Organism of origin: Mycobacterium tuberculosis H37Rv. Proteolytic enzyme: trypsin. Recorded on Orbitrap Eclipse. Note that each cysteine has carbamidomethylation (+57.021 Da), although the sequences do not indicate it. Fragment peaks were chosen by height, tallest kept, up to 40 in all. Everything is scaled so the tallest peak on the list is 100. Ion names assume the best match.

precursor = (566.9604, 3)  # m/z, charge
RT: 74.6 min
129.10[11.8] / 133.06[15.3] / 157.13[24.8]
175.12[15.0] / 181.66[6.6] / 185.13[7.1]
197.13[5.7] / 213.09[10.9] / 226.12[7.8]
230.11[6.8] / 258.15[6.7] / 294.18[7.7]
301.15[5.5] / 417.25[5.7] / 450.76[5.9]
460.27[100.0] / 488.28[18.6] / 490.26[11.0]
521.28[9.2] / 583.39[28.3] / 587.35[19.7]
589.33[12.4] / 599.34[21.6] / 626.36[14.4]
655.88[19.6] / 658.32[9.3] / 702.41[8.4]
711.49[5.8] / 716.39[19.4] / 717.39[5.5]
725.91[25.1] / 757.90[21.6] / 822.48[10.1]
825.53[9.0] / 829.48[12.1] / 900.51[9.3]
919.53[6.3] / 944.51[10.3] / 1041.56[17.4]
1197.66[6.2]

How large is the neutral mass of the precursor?
1697.859 Da [(m/z − 1.00728) × 3].

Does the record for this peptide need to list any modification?
Negative.

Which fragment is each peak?
  175.12 y1
  417.25 y3
  488.28 y4
  587.35 y5
  294.18 y5^2
  716.39 y6
  829.48 y7
  944.51 y8
  1041.56 y9
  521.28 y9^2
  230.11 b2
  301.15 b3
  658.32 b7
  213.09 b2-NH3

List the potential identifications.
- TQAASQAPDLEVAIER	confident, 99%
Likely co-fragmented peptide: ALGM(+15.99)LGDEANKPLVVR (3+), giving b2 185.13, y5 583.39, y6 711.49, y7 825.53, y11 1197.66